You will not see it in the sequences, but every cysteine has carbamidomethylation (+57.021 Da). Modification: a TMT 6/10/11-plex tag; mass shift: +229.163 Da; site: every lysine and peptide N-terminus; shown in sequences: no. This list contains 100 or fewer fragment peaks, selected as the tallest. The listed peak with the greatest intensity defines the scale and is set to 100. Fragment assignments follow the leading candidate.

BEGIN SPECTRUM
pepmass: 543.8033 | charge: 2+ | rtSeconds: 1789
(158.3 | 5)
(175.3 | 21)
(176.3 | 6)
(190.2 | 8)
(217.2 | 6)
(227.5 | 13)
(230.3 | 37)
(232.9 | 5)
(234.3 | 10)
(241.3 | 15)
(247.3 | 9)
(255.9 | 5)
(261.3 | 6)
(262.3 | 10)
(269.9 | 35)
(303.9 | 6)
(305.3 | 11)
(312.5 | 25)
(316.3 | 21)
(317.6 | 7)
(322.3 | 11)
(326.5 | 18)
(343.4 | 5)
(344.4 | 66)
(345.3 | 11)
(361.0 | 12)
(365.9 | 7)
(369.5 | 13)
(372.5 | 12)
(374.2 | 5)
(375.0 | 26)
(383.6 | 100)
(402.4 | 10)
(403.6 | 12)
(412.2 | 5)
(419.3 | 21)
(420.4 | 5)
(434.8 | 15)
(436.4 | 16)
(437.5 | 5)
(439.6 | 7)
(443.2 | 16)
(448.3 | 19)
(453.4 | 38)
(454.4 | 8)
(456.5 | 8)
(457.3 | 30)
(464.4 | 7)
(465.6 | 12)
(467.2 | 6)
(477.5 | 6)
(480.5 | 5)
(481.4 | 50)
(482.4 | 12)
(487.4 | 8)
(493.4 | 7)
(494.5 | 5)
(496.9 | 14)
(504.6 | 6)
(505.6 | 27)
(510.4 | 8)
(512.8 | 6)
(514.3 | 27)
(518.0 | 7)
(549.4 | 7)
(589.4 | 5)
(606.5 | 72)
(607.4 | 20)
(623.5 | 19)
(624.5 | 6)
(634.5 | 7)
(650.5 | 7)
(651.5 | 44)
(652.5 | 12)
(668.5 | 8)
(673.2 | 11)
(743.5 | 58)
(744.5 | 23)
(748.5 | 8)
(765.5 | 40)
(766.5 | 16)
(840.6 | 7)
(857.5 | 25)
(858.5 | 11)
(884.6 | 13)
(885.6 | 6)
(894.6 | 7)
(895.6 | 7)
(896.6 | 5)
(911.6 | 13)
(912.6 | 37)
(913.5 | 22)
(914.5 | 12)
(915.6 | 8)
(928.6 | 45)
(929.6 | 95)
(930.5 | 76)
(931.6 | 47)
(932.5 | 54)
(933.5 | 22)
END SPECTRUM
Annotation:
175.3	y1+ +R
322.3	y2+ +F
436.4	y3+ +N
549.4	y4+ +I
606.5	y5+ +G
303.9	y5++
743.5	y6+ +H
372.5	y6++
344.4	b1+ +N
481.4	b2+ +H
651.5	b4+ +GI
765.5	b5+ +N
912.6	b6+ +F
158.3	y1-NH3+
419.3	y3-NH3+
589.4	y5-NH3+
464.4	b2-NH3+
634.5	b4-NH3+
748.5	b5-NH3+
894.6	b6-H2O+
895.6	b6-NH3+
316.3	a1+
453.4	a2+
510.4	a3+
623.5	a4+
884.6	a6+
420.4	y3-NH3+ isotope
437.5	y3+ isotope
482.4	b2+ isotope
607.4	y5+ isotope
652.5	b4+ isotope
744.5	y6+ isotope
766.5	b5+ isotope
896.6	b6-NH3+ isotope
913.5	b6+ isotope
Suggested sequence: NHGINFR 98%
Modified residues: only the fixed ones; Calculated mass: 1085.5933 Da; Precursor mass error: -1.2 ppm; Precursor neutral mass: 1085.592 Da; Residues the ladder does not order: none

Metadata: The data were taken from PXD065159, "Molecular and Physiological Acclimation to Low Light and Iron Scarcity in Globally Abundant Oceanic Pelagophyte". The sample originates from Pelagomonas calceolata. Recorded for this sample: strain: CCMP1756; material: cells; medium: Aquil synthetic seawater; mixed conditions: iron replete, deplete and resupply at high and low light, day and night, plus pooled reference; fraction: 9. The proteins had been digested by trypsin. Recorded with CID fragmentation (instrument: LTQ Orbitrap Velos). Low-resolution MS/MS; allow 0.5 m/z on fragment masses.